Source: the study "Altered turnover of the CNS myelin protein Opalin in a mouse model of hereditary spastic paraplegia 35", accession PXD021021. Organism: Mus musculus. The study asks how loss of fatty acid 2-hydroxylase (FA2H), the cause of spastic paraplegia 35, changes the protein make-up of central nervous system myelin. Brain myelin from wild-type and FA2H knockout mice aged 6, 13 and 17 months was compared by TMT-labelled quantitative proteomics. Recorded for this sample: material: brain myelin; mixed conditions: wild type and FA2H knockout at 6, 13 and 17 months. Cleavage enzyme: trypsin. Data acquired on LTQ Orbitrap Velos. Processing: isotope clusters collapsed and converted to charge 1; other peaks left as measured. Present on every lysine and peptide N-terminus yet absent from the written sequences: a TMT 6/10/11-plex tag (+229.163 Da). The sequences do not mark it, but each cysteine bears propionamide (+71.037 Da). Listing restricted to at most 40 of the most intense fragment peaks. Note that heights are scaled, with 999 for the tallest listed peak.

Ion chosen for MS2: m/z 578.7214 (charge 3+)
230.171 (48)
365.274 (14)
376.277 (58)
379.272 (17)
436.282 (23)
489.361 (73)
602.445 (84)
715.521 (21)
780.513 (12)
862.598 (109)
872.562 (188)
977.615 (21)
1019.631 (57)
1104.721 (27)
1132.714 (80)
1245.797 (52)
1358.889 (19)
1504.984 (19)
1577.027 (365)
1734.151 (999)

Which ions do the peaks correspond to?
cleaved tag at 230.171, y1 at 376.277, b3++ at 379.272, y2 at 489.361, y3 at 602.445, y5 at 862.598, b4 at 872.562, b5 at 1019.631, a6 at 1104.721, b6 at 1132.714, b7 at 1245.797, b8 at 1358.889, parent at 1734.151

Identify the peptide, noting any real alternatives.
AKVDFILLK
Confidence: 99%
Lower-ranked matches: none